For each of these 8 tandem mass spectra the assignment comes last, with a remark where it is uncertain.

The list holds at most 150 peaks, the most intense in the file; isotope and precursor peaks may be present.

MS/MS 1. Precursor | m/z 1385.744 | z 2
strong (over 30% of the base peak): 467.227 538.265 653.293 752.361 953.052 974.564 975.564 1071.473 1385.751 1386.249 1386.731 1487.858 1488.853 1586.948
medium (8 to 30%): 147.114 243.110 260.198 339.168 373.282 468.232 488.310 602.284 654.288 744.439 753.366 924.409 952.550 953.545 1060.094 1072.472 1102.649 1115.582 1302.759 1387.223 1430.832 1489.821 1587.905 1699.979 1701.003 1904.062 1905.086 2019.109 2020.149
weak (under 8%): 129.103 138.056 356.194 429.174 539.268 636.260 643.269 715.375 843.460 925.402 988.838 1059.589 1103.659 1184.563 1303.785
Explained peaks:
129.103  y1-H2O
147.114  y1
243.110  internal GGQ
260.198  y2
339.168  b4
356.194  internal LGGQ
373.282  y3
467.227  b5
468.232  b5 isotope
488.310  y4
538.265  b6
539.268  b6 isotope
602.284  internal PEFID
636.260  b7-NH3
653.293  b7
744.439  y14^2+
752.361  b8
753.366  b8 isotope
924.409  b10
952.550  y18^2+
953.052  y18^2+ isotope
974.564  y8
975.564  y8 isotope
1059.589  y20^2+
1060.094  y20^2+ isotope
1071.473  b11
1072.472  b11 isotope
1102.649  y9
1103.659  y9 isotope
1184.563  b12
1302.759  y11
1385.751  p^2+
1386.249  p^2+ isotope
1430.832  y13
1487.858  y14
1488.853  y14 isotope
2019.109  y19
Top hit: [-18.0106]-ELGGQADVDGFLVGGASLKPEFIDIIK, 75% or something unlisted, 25%

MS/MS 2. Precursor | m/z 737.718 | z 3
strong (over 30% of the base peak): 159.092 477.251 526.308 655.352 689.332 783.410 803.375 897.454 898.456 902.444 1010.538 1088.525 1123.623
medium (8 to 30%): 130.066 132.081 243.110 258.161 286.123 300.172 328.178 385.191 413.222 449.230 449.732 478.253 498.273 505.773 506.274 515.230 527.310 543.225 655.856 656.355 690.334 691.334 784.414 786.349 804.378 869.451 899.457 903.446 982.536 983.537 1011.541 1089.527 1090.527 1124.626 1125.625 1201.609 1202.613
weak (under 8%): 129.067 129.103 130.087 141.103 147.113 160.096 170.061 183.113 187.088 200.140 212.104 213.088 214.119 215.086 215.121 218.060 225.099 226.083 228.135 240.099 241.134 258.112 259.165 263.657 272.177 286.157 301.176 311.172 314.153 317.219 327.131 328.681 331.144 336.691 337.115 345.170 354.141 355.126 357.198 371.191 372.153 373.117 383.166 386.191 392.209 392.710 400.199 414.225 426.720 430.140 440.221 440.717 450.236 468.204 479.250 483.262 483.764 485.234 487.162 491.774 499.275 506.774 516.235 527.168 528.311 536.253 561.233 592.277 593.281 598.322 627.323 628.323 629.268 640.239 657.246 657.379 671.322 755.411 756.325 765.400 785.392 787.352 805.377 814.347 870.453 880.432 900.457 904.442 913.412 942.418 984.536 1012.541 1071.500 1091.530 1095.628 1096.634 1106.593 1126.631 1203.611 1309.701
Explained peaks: none
Top hit: no confident match

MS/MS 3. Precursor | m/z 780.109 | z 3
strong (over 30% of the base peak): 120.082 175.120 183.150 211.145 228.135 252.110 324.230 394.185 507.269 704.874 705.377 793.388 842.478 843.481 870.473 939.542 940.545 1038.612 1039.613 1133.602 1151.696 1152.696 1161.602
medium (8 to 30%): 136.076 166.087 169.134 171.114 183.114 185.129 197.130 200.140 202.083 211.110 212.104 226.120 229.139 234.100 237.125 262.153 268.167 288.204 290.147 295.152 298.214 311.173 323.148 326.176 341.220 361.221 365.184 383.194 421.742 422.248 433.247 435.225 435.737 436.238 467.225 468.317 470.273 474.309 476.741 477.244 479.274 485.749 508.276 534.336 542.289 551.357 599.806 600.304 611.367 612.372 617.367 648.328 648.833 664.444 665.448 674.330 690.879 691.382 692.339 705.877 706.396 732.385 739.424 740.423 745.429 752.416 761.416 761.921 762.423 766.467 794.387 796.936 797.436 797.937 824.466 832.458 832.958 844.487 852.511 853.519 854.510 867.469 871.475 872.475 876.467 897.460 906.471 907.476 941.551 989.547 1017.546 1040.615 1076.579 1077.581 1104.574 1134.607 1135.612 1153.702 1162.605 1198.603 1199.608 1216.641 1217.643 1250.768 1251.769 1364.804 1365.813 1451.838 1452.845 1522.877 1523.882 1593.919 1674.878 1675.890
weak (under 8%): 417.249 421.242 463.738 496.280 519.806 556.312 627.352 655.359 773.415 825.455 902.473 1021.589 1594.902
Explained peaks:
120.082  immonium F
175.120  y1
200.140  a2
211.110  b2-NH3
228.135  b2
229.139  b2 isotope
288.204  y2
324.230  internal LPI
341.220  b3
417.249  y3
421.742  y7^2+
422.248  y7^2+ isotope
534.336  b5-NH3
542.289  internal PTTT[+27.9949]I
551.357  b5
617.367  y5
664.444  b6
665.448  b6 isotope
745.429  y6
824.466  y7-H2O
825.455  y7-NH3
842.478  y7
843.481  y7 isotope
844.487  y7 2nd isotope
989.547  y8
1076.579  y9
1077.581  y9 isotope
1133.602  y10
1134.607  y10 isotope
1135.612  y10 2nd isotope
1674.878  y15
1675.890  y15 isotope
Top hit: LNLPILPTTT[+27.9949]IGSFPQTVELR, 25% or LNLPILPT[+27.9949]TTIGSFPQTVELR, 25% or LNLPILPTT[+27.9949]TIGSFPQTVELR, 25% or something unlisted, 25%

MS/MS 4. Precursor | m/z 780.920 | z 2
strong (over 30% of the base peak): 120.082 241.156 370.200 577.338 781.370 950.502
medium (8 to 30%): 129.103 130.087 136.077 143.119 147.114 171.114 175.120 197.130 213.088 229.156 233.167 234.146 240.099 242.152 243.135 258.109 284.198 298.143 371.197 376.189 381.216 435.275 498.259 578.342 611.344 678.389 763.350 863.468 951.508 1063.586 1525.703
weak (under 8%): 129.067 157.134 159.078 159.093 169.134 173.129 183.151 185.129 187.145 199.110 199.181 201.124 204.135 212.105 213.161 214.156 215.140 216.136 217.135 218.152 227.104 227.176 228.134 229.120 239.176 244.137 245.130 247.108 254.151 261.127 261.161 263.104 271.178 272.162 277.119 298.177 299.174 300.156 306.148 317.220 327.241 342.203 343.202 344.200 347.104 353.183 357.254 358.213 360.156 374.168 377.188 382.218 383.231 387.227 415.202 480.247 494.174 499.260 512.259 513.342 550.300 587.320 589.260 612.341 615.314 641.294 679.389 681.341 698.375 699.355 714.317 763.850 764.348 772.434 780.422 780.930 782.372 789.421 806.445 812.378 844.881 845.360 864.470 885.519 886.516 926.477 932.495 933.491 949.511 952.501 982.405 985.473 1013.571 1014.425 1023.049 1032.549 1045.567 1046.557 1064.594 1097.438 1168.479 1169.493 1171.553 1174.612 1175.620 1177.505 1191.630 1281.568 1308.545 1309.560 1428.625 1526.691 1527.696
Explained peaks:
120.082  immonium F
129.103  y1-H2O
130.087  y1-NH3
147.114  y1
169.134  internal PV-CO
171.114  internal TP-CO
173.129  internal LS-CO
197.130  internal PV
199.110  internal TP
201.124  internal LS
213.161  a2
214.156  internal QL-CO
215.140  internal LE-CO
216.136  y2-H2O
234.146  y2
240.099  internal EQ-H2O
241.156  b2
242.152  internal QL
243.135  internal LE
244.137  internal LE isotope
258.109  internal EQ
298.177  internal TPV
342.203  a3
344.200  internal PVF
353.183  internal LEQ-H2O
370.200  b3
371.197  internal LEQ
374.168  internal SGQT
381.216  y3
382.218  y3 isotope
480.247  b4-H2O
498.259  b4
499.260  b4 isotope
577.338  y5
578.342  y5 isotope
587.320  y11-H2O^2+
611.344  b5
678.389  y6
679.389  y6 isotope
698.375  b6
789.421  y7-NH3
806.445  y7
863.468  y8
864.470  y8 isotope
932.495  y9-H2O
933.491  y9-H2O isotope
950.502  y9
951.508  y9 isotope
1045.567  y10-H2O
1046.557  y10-NH3
1063.586  y10
1064.594  y10 isotope
1174.612  y11-NH3
1175.620  y11-NH3 isotope
Top hit: [+27.9949]-VLEQLSGQTPVFSK, 85% or something unlisted, 15%
Formula: C70H113N17O23

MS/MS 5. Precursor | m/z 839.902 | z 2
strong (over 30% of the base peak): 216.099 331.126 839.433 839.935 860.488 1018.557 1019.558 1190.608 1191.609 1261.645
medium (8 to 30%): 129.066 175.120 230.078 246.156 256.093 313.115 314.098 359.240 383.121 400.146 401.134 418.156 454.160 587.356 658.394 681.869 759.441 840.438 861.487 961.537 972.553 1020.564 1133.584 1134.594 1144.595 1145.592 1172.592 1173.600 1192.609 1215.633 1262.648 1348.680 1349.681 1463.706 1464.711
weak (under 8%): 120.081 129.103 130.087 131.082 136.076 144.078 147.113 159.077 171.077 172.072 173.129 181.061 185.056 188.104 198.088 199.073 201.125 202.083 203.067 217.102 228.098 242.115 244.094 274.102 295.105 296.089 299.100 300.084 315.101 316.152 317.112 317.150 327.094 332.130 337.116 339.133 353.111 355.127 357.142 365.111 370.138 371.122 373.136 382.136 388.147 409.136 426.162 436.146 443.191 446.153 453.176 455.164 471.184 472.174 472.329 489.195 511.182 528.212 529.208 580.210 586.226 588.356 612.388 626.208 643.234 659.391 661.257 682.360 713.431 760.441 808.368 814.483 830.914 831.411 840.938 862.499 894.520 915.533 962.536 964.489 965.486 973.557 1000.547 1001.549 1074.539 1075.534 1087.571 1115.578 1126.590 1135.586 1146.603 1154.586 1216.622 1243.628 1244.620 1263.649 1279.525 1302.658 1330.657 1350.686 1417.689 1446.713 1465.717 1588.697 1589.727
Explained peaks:
129.066  internal AG
131.082  internal SA-CO
159.077  internal SA
175.120  y1
185.056  internal DS-H2O
188.104  a2
198.088  b2-H2O
199.073  b2-NH3
202.083  internal ND-CO
203.067  internal DS
216.099  b2
217.102  b2 isotope
230.078  internal ND
244.094  internal AGD
246.156  y2
299.100  internal NDS-H2O
313.115  b3-H2O
314.098  b3-NH3
315.101  b3-NH3 isotope
317.112  internal NDS
331.126  b3
332.130  b3 isotope
359.240  y3
388.147  internal NDSA
400.146  b4-H2O
401.134  b4-NH3
418.156  b4
471.184  b5-H2O
472.174  b5-NH3
472.329  y4
489.195  b5
528.212  b6-H2O
587.356  y5
588.356  y5 isotope
643.234  b7-H2O
658.394  y6
759.441  y7
760.441  y7 isotope
860.488  y8
861.487  y8 isotope
961.537  y9
962.536  y9 isotope
1000.547  y10-H2O
1001.549  y10-H2O isotope
1018.557  y10
1019.558  y10 isotope
1020.564  y10 2nd isotope
1115.578  y11-H2O
1133.584  y11
1134.594  y11 isotope
1172.592  y12-H2O
1173.600  y12-H2O isotope
1190.608  y12
1191.609  y12 isotope
1192.609  y12 2nd isotope
1243.628  y13-H2O
1261.645  y13
1262.648  y13 isotope
1263.649  y13 2nd isotope
1330.657  y14-H2O
1348.680  y14
1349.681  y14 isotope
1350.686  y14 2nd isotope
1463.706  y15
1464.711  y15 isotope
1465.717  y15 2nd isotope
Top hit: TNDSAGDGTTTAS[+27.9949]ILAR, 90%
Formula: C66H111N21O30

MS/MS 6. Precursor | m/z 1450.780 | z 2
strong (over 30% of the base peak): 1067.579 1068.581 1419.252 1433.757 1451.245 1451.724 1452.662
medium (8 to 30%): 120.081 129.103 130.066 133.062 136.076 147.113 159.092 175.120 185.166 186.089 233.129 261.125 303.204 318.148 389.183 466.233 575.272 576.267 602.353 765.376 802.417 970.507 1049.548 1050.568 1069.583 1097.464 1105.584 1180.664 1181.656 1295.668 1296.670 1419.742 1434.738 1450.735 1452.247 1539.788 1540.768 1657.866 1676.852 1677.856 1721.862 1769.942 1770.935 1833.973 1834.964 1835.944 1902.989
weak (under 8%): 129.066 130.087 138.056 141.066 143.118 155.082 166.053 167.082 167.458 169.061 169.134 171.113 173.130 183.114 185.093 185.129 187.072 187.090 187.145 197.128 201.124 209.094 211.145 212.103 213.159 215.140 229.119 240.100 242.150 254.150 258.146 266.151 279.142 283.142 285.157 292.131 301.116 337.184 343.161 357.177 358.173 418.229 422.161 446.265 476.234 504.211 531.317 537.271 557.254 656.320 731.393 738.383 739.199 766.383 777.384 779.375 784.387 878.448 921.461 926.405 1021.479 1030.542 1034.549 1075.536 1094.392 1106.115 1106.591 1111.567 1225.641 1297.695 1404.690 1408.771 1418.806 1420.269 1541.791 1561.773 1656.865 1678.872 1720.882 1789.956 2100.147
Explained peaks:
129.103  y1-H2O
130.087  y1-NH3
143.118  a2
147.113  y1
171.113  b2
242.150  internal LGA
254.150  b3-CH4SO
266.151  internal PPA
303.204  y3
318.148  b3
343.161  internal AAEA
357.177  internal LGAD
389.183  internal M[+15.9949]LGA
418.229  y4
466.233  internal PPAAE
531.317  y5
537.271  internal PPAAEA
602.353  y6
656.320  b7-H2O
731.393  y7
738.383  b14-NH3^2+
802.417  y8
970.507  y10
1049.548  y11-H2O
1050.568  y11-NH3
1067.579  y11
1068.581  y11 isotope
1069.583  y11 2nd isotope
1105.584  y21-NH3^2+
1111.567  b11
1180.664  y12
1295.668  y13
1296.670  y13 isotope
1408.771  y14
1539.788  y15
1676.852  y16
1677.856  y16 isotope
1678.872  y16 2nd isotope
1720.882  b16
1789.956  y17
1833.973  b17
1834.964  b17 isotope
Top hit: GIM[+15.9949]LGADQPVILHMLDIPPAAEALN[+0.9840]GVK, 98%
Formula: C129H214N32O39S2

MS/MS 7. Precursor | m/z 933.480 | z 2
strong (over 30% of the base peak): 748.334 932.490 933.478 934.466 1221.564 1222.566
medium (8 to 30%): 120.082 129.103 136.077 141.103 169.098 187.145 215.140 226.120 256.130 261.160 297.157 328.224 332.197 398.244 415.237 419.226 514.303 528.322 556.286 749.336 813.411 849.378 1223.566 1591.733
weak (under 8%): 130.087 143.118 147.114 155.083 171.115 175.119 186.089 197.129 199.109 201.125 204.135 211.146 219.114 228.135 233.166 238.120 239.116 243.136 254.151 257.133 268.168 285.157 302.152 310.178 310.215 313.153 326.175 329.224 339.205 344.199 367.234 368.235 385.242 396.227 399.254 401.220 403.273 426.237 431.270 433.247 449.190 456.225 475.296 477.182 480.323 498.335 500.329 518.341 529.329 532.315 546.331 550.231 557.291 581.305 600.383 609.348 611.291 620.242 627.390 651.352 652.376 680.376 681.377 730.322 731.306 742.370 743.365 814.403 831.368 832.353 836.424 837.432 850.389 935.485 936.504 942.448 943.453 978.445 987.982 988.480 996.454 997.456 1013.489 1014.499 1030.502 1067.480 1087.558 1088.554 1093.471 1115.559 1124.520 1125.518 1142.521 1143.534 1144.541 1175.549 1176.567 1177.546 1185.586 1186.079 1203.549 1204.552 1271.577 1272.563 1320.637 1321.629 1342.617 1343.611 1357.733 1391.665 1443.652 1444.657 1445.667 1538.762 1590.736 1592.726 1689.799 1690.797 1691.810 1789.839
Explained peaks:
120.082  immonium F
129.103  y1-H2O
130.087  y1-NH3
143.118  internal AV-CO
147.114  y1
155.083  internal PG
171.115  internal AV
187.145  a2
197.129  b2-H2O
199.109  internal TP
215.140  b2
219.114  internal FA
226.120  internal PGA
233.166  internal LF-CO
254.151  internal VPG
261.160  internal LF
268.168  internal AVP
310.215  b3-H2O
328.224  b3
329.224  b3 isotope
332.197  internal LFA
415.237  internal FAVP
431.270  internal LFAV
475.296  b4
528.322  b5-H2O
529.329  b5-H2O isotope
546.331  b5
550.231  y4
611.291  y11^2+
627.390  b6-H2O
730.322  y6-H2O
731.306  y6-NH3
748.334  y6
749.336  y6 isotope
831.368  y7-H2O
832.353  y7-NH3
849.378  y7
850.389  y7 isotope
933.478  p^2+
978.445  y8-H2O
996.454  y8
997.456  y8 isotope
1067.480  y9
1124.520  y10
1125.518  y10 isotope
1203.549  y11-H2O
1204.552  y11-NH3
1221.564  y11
1222.566  y11 isotope
1223.566  y11 2nd isotope
1320.637  y12
1321.629  y12 isotope
1391.665  y13
1538.762  y14
Top hit: TILFAVPGAFTPTC[+57.0215]S[+27.9949]QK, 55% or TILFAVPGAFTPT[+27.9949]C[+57.0215]SQK, 25% or something unlisted, 20%

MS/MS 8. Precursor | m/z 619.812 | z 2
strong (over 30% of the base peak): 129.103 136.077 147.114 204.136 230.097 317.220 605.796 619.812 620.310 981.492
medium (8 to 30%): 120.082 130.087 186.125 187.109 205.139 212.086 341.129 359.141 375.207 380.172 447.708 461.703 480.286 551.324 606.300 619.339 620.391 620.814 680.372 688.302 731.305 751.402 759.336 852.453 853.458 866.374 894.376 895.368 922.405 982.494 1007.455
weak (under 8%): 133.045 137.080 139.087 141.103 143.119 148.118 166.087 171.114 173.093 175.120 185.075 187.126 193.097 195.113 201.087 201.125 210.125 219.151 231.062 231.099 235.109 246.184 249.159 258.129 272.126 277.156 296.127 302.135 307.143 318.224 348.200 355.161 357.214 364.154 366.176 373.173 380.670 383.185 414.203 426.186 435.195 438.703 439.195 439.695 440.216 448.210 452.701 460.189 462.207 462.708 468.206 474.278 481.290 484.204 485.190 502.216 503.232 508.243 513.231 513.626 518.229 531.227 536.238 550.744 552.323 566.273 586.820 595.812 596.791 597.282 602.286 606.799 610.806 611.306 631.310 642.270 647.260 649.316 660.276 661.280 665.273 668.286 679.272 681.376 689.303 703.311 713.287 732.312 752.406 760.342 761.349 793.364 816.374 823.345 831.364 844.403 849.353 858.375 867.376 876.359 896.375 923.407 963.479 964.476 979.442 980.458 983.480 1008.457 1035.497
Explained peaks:
129.103  y1-H2O
130.087  y1-NH3
136.077  immonium Y
137.080  immonium Y isotope
143.119  internal LG-CO
147.114  y1
148.118  y1 isotope
171.114  internal LG
173.093  internal TA
186.125  y2-H2O
187.109  y2-NH3
187.126  y2-H2O isotope
201.087  internal AE
204.136  y2
205.139  y2 isotope
235.109  internal AY
258.129  b2-H2O
272.126  internal AEA
277.156  internal YL
302.135  internal TAE
317.220  y3
318.224  y3 isotope
364.154  internal EAY
373.173  internal TAEA
380.172  b7^2+
380.670  b7^2+ isotope
452.701  b8-H2O^2+
461.703  b8^2+
462.207  b8^2+ isotope
462.708  b8^2+ 2nd isotope
480.286  y4
481.290  y4 isotope
551.324  y5
552.323  y5 isotope
610.806  p-H2O^2+
611.306  p-H2O^2+ isotope
619.812  p^2+
620.310  p^2+ isotope
620.814  p^2+ 2nd isotope
680.372  y6
681.376  y6 isotope
688.302  b6
689.303  b6 isotope
751.402  y7
752.406  y7 isotope
759.336  b7
760.342  b7 isotope
761.349  b7 2nd isotope
852.453  y8
853.458  y8 isotope
922.405  b8
923.407  b8 isotope
963.479  y9
964.476  y9 isotope
1035.497  b9
Top hit: M[+15.9949]KE[-18.0106]TAEAYLGK, 85% or something unlisted, 15%
Formula: C54H87N13O18S

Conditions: In terms of species, the sample is from Arabidopsis thaliana. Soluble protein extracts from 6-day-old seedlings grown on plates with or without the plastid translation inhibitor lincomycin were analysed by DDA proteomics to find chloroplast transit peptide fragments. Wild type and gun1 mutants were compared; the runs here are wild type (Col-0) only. Protease: trypsin. Data were collected on Q Exactive.